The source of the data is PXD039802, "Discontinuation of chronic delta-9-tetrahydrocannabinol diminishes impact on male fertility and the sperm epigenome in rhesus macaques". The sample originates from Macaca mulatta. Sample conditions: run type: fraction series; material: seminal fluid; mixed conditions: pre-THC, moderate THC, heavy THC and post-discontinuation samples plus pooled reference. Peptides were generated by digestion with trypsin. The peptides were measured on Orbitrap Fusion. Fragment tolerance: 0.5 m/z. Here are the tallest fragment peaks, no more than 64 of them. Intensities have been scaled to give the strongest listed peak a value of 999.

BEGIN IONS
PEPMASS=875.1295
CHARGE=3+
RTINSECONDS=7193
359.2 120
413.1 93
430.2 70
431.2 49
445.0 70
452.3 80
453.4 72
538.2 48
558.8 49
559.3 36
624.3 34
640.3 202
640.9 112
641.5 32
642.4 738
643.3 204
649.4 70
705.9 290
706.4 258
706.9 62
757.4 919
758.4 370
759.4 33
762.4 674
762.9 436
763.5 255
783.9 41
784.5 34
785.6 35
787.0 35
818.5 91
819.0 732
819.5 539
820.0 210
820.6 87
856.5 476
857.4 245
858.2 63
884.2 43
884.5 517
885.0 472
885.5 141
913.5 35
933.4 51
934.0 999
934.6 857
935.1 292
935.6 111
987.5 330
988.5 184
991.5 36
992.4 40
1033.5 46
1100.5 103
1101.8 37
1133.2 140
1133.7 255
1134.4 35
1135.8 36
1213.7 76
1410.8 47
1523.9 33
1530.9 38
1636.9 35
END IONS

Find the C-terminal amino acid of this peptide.
Arginine (R)

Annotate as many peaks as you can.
{"y3": 359.2, "y4-NH3": 413.1, "y4": 430.2, "b1": 452.3, "y6-H2O": 624.3, "y6": 642.4, "y6 M+1": 643.3, "b11²⁺": 705.9, "y7": 757.4, "y7 M+1": 758.4, "b12²⁺": 762.4, "y14-H2O²⁺": 787.0, "b13²⁺": 819.0, "y8": 856.5, "y8 M+1": 857.4, "b14²⁺": 884.5, "b15²⁺": 934.0, "y9": 987.5, "y9 M+1": 988.5, "b16²⁺": 991.5, "b8": 1033.5, "y10": 1100.5, "b19²⁺": 1133.2, "y11": 1213.7, "b11": 1410.8, "b12": 1523.9, "b13": 1636.9}

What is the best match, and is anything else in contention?
[+304.2071]-FPGAVEGATYILLMVDPDAPSR (very high)

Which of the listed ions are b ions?
b1, b8, b11, b12, b13, b14, b15, b16 and b19.

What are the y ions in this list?
y3, y4, y6, y7, y8, y9, y10 and y11.

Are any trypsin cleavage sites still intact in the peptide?
Missed cleavages: none.